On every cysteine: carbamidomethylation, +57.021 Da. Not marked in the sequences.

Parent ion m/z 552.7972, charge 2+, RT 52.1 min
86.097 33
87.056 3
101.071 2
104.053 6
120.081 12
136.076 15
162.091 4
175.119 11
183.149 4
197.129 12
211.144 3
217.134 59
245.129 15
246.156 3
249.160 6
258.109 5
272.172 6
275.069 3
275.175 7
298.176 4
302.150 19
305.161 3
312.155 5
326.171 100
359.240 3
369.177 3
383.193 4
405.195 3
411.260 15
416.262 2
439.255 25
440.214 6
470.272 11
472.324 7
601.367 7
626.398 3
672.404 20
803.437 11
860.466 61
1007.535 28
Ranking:
#1 PFGMAELLAR (secure)
PTMs: none; Error: +0.1 ppm; Bond coverage: 9 of 9; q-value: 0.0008; Residues the ladder does not order: none
Interpreted peaks: y8+ at 860.466, a2+ at 217.134, immonium L/I at 86.097, y9+ at 1007.535, y6+ at 672.404, b3+ at 302.150, b2+ at 245.129, immonium F at 120.081, y1+ at 175.119, y7+ at 803.437, y4+ at 472.324, y5+ at 601.367, immonium M at 104.053, y3+ at 359.240, y2+ at 246.156

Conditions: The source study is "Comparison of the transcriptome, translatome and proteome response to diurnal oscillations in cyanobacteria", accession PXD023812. The sample material stems from Synechocystis sp. PCC 6803 substr. GT-I. Sample details: strain: PCC 6803 substrain GT-I; material: cells; medium: BG-11; setting: turbidostat photobioreactor, artificial day-night light regime, 7% CO2. Digestion of the proteins employed trypsin. MS/MS on Q Exactive HF, fragmentation by HCD.